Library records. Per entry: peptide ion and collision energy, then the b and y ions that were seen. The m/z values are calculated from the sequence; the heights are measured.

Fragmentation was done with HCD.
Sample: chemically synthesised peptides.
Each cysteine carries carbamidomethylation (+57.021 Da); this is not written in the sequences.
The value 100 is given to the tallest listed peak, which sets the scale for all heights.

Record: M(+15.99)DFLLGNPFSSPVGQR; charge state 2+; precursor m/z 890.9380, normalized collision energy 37
[175.119,12] <y1>
[263.070,63] <b2>
[303.178,2] <y2>
[360.199,10] <y3>
[410.138,100] <b3>
[487.756,1] <y9 2+>
[523.222,10] <b4>
[556.320,27] <y5>
[636.306,2] <b5>
[643.352,13] <y6>
[693.328,1] <b6>
[730.384,16] <y7>
[877.453,6] <y8>
[974.505,82] <y9>
[1088.548,15] <y10>
[1145.570,64] <y11>
[1258.654,30] <y12>
[1371.738,9] <y13>
[1518.806,2] <y14>

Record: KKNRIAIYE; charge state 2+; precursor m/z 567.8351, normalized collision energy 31
[148.060,35] <y1>
[257.197,6] <b2>
[311.124,81] <y2>
[356.235,14] <b6 2+>
[412.777,67] <b7 2+>
[424.208,5] <y3>
[494.309,100] <b8 2+>
[503.788,20] <y8 2+>
[527.341,5] <b4>
[640.425,6] <b5>
[711.462,22] <b6>
[824.547,70] <b7>
[878.473,37] <y7>
[987.610,9] <b8>
[1006.568,32] <y8>

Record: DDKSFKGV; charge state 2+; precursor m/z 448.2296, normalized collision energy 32
[118.086,28] <y1>
[175.108,80] <y2>
[231.061,12] <b2>
[303.203,47] <y3>
[333.203,54] <y6 2+>
[359.156,11] <b3>
[361.179,6] <b6 2+>
[389.690,16] <b7 2+>
[390.716,64] <y7 2+>
[446.188,31] <b4>
[450.271,18] <y4>
[537.303,100] <y5>
[593.257,20] <b5>
[665.398,33] <y6>
[721.352,13] <b6>
[778.373,8] <b7>
[780.425,6] <y7>

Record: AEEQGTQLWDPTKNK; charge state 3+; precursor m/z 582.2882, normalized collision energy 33
[131.081,3] <y2 2+>
[147.113,7] <y1>
[201.087,75] <b2>
[261.156,21] <y2>
[294.179,16] <y5 2+>
[330.130,9] <b3>
[351.693,4] <y6 2+>
[389.251,9] <y3>
[444.732,7] <y7 2+>
[458.188,2] <b4>
[490.298,7] <y4>
[501.274,7] <y8 2+>
[565.304,7] <y9 2+>
[587.351,100] <y5>
[615.828,6] <y10 2+>
[644.338,32] <y11 2+>
[702.378,29] <y6>
[708.367,8] <y12 2+>
[744.316,2] <b7>
[772.889,16] <y13 2+>
[837.410,3] <y14 2+>
[857.400,1] <b8>
[888.457,29] <y7>
[1001.541,14] <y8>
[1129.600,4] <y9>
[1230.648,1] <y10>
[1287.669,6] <y11>

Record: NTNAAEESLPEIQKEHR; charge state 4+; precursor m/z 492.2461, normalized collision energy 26
[175.119,2] <y1>
[216.098,4] <b2>
[312.178,3] <y2>
[330.141,1] <b3>
[346.189,14] <y8 3+>
[383.884,1] <y9 3+>
[401.178,11] <b4>
[405.733,2] <y6 2+>
[441.220,2] <y3>
[470.254,2] <y7 2+>
[472.215,7] <b5>
[518.780,100] <y8 2+>
[569.315,2] <y4>
[575.322,8] <y9 2+>
[601.258,4] <b6>
[618.838,22] <y10 2+>
[683.360,12] <y11 2+>
[697.374,3] <y5>
[747.881,5] <y12 2+>
[810.458,3] <y6>
[817.332,3] <b8>
[1036.553,3] <y8>

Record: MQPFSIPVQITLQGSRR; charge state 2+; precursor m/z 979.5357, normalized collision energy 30
[175.119,24] <y1>
[260.106,42] <b2>
[357.159,3] <b3>
[504.228,4] <b4>
[591.260,9] <b5>
[627.867,32] <y11 2+>
[684.410,13] <y12 2+>
[704.344,4] <b6>
[727.926,8] <y13 2+>
[801.460,3] <y14 2+>
[817.464,4] <y7>
[849.986,100] <y15 2+>
[914.015,4] <y16 2+>
[1058.607,3] <y9>
[1254.728,48] <y11>

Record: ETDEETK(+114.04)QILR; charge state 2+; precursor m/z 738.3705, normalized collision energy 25
[175.119,72] <y1>
[231.098,10] <b2>
[288.203,60] <y2>
[346.124,13] <b3>
[401.287,40] <y3>
[436.769,8] <y6 2+>
[475.167,16] <b4>
[501.291,6] <y7 2+>
[529.346,66] <y4>
[565.812,16] <y8 2+>
[604.210,15] <b5>
[623.325,62] <y9 2+>
[673.849,33] <y10 2+>
[705.257,8] <b6>
[771.484,59] <y5>
[872.531,100] <y6>
[947.395,11] <b7>
[1001.574,66] <y7>
[1130.616,25] <y8>
[1188.538,14] <b9>
[1245.643,36] <y9>
[1301.622,23] <b10>

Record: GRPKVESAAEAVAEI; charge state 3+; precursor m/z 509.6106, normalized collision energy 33
[132.102,39] <y1>
[214.130,10] <b2>
[261.145,4] <y2>
[439.278,2] <b4>
[448.751,13] <b9 2+>
[513.272,32] <b10 2+>
[538.346,5] <b5>
[548.791,100] <b11 2+>
[598.325,23] <b12 2+>
[633.844,8] <b13 2+>
[667.389,6] <b6>
[698.365,3] <b14 2+>
[754.421,3] <b7>
[825.458,6] <b8>
[896.495,8] <b9>
[1025.537,8] <b10>
[1096.575,15] <b11>
[1195.643,3] <b12>

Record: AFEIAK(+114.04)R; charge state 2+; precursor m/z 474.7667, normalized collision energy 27
[175.119,6] <y1>
[219.113,49] <b2>
[301.193,2] <y4 2+>
[348.155,27] <b3>
[365.714,3] <y5 2+>
[417.257,12] <y2>
[439.248,13] <y6 2+>
[461.239,3] <b4>
[488.294,53] <y3>
[601.378,62] <y4>
[730.421,100] <y5>
[877.489,3] <y6>